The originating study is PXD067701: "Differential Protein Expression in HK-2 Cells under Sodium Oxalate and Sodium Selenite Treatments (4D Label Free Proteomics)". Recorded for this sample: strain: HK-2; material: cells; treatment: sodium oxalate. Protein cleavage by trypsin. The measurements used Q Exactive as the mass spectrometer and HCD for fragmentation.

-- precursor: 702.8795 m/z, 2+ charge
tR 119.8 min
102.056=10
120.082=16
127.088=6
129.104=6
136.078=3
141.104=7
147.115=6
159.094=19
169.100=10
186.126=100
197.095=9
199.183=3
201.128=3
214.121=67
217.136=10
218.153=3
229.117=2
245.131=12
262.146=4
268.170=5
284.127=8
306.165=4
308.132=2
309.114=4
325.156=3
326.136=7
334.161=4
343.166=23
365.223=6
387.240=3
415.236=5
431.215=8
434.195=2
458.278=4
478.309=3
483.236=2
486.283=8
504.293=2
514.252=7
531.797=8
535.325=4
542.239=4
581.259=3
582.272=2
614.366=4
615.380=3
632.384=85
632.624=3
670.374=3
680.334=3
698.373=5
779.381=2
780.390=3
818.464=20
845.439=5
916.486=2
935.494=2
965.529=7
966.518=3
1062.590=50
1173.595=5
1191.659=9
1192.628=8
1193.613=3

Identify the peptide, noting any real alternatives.
NVEPFWPGLFAK (confidence 0.99)

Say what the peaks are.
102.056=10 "imm E"
120.082=16 "imm F"
127.088=6 "?"
129.104=6 "y1-H2O"
136.078=3 "?"
141.104=7 "?"
147.115=6 "y1"
159.094=19 "imm W"
169.100=10 "?"
186.126=100 "a2"
197.095=9 "b2-NH3"
199.183=3 "?"
201.128=3 "y2-NH3"
214.121=67 "b2"
217.136=10 "internal PF-CO"
218.153=3 "y2"
229.117=2 "?"
245.131=12 "internal PF"
262.146=4 "?"
268.170=5 "internal PGL"
284.127=8 "?"
306.165=4 "internal FW-CO"
308.132=2 "?"
309.114=4 "?"
325.156=3 "b3-H2O"
326.136=7 "b3-NH3"
334.161=4 "internal FW"
343.166=23 "b3"
365.223=6 "y3"
387.240=3 "?"
415.236=5 "internal PGLF"
431.215=8 "internal PFW"
434.195=2 "?"
458.278=4 "?"
478.309=3 "y4"
483.236=2 "?"
486.283=8 "?"
504.293=2 "?"
514.252=7 "?"
531.797=8 "y9++"
535.325=4 "y5"
542.239=4 "?"
581.259=3 "?"
582.272=2 "?"
614.366=4 "?"
615.380=3 "?"
632.384=85 "y6"
632.624=3 "?"
670.374=3 "?"
680.334=3 "?"
698.373=5 "internal PFWPGL"
779.381=2 "?"
780.390=3 "?"
818.464=20 "y7"
845.439=5 "?"
916.486=2 "?"
935.494=2 "?"
965.529=7 "y8"
966.518=3 "?"
1062.590=50 "y9"
1173.595=5 "?"
1191.659=9 "?"
1192.628=8 "?"
1193.613=3 "?"

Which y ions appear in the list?
y1, y2, y3, y4, y5, y6, y7, y8 and y9.